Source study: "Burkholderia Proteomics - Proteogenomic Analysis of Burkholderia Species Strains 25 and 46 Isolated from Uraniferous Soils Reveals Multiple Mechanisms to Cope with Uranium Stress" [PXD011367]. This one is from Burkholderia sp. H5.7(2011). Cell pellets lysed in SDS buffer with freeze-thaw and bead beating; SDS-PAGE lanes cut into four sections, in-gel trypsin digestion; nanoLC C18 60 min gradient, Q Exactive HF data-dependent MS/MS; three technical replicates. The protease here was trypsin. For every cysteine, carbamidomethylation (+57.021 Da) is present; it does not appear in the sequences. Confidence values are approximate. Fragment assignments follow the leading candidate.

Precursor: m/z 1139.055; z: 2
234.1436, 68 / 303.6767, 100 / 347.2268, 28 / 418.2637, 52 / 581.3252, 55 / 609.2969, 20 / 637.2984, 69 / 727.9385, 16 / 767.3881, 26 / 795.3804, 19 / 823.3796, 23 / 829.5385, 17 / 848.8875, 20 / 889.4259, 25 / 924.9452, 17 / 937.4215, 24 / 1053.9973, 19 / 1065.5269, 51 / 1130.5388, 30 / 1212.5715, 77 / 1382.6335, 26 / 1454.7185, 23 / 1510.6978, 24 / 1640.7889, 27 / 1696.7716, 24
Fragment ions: 234.14 is y2; 347.23 is y3; 418.26 is y4; 581.33 is y5; 767.39 is y7; 1454.72 is y13; 1640.79 is y14; 889.43 is y15^2+; 924.95 is y16^2+; 1382.63 is b13; 1510.70 is b14; 1696.77 is b16; 848.89 is b16^2+; 1130.54 is p-17^2+
Interpretation: QAGDGAHWNQFGLQADYALSK
Conf.: 0.90
Mods: none | Formula: C101H145N29O32 | Calculated monoisotopic mass: 2276.0610 Da | Bond coverage: 10 of 20 | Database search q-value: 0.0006 | From protein: Porin (WK67_30190, A0AAU8UL73) | Position in protein: 305-325 | Stretches of unproven order: Q1-G5, N9-L13, A15-D16, S20-K21